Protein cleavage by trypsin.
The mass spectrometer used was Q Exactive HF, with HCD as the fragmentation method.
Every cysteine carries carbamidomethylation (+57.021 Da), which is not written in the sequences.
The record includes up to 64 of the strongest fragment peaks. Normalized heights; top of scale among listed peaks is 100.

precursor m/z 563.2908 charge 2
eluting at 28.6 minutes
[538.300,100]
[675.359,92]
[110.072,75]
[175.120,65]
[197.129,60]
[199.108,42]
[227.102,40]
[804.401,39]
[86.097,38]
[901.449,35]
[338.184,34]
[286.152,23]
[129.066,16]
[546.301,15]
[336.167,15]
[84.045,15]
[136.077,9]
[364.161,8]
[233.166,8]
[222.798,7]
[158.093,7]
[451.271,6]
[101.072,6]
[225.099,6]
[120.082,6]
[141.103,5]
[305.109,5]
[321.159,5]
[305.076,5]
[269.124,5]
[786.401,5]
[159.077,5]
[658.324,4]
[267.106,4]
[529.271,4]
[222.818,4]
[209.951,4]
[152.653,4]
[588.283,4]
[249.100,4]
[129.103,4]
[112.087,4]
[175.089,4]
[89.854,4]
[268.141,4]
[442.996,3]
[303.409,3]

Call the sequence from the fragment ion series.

In neutral form, the 2+ precursor at m/z 563.2908 has a mass of 1124.567 Da.

For the y series, read from the C-terminus and start from water plus a proton (19.018):
y1 175.120: +156.102 = R
y2 338.184: +163.064 = Y
y3 451.271: +113.087 = L/I
y4 538.300: +87.029 = S
y5 675.359: +137.059 = H
y6 804.401: +129.042 = E
y7 901.449: +97.048 = P
Between the last y ion and the whole peptide (MH+): 224.13 = an unread stretch

The steps fix (224.13 Da)PEHSLYR, where a mass stands for residues that they leave open. L is written for L/I.

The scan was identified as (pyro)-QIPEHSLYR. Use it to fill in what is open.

The gap of 224.13 is (pyro)-QI, calculated 224.116.
Calculated mass 1124.561 Da; observed 1124.567 Da.

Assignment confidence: secure, 99%
Labelled peaks: 538.300 y4; 675.359 y5; 110.072 Imm-H; 175.120 y1; 197.129 a2; 199.108 internal-PE-CO; 227.102 internal-PE; 804.401 y6; 86.097 Imm-L/I; 901.449 y7; 338.184 y2; 84.045 a1; 136.077 Imm-Y; 364.161 internal-PEH; 158.093 y1-NH3; 451.271 y3; 101.072 Imm-Q; 225.099 internal-HS; 321.159 y2-NH3; 786.401 y6-H2O; 658.324 y5-NH3; 588.283 b5; 112.087 Imm-R-NH3